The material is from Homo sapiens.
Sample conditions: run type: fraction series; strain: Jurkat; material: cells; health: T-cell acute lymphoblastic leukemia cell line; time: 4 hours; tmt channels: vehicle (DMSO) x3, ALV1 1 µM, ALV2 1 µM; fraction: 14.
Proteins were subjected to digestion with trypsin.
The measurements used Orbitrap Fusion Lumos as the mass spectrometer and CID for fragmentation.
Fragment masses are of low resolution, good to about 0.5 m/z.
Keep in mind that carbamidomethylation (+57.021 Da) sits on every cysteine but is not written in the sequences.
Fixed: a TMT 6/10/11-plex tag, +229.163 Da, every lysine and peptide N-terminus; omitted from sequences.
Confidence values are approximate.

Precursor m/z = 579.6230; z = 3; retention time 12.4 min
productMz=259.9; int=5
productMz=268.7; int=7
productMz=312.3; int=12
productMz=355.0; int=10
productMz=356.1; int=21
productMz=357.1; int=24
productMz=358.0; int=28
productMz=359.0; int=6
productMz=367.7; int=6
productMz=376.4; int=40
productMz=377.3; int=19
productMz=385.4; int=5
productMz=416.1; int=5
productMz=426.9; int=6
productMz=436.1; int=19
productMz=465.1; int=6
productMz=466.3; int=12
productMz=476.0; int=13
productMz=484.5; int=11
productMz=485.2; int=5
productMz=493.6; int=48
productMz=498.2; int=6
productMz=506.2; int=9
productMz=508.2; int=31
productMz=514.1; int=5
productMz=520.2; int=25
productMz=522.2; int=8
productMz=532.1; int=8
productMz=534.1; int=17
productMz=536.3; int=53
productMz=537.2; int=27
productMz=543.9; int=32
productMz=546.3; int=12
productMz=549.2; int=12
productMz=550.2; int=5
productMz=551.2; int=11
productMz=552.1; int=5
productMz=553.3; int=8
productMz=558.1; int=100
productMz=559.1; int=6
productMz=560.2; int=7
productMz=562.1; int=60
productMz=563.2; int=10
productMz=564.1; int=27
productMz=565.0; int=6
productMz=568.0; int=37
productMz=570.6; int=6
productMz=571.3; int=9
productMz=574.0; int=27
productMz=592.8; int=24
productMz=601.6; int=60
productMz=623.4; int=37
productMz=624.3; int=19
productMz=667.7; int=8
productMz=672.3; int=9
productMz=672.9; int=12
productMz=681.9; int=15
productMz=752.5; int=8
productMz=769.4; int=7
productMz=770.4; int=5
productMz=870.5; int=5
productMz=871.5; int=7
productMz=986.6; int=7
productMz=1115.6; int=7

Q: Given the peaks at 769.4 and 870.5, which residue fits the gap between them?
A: The residue matching the gap of 101.1 is threonine (T), residue mass 101.0.

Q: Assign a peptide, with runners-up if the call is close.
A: HVSSETDESCK
P(correct): 99%

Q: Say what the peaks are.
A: 268.7 [y2^2], 312.3 [y3^2], 376.4 [y1], 385.4 [b5^2], 426.9 [b6-18^2], 436.1 [b6^2], 466.3 [b2], 484.5 [b7-18^2 or y6^2], 493.6 [b7^2], 536.3 [y2], 553.3 [b3], 558.1 [b8^2], 574.0 [parent-18^3], 592.8 [y8^2], 601.6 [b9^2], 623.4 [y3], 624.3 [y3+i], 672.3 [b10-18^2], 752.5 [y4], 769.4 [b5], 870.5 [b6]

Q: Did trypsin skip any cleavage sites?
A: No, none.

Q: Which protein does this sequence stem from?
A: Regulation of nuclear pre-mRNA domain-containing protein 1A (RPRD1A, Q96P16), residues 91 to 101.

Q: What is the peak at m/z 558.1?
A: m/z 558.1 is assigned as b8^2, that is, the first 8 residues (HVSSETDE), charge 2+.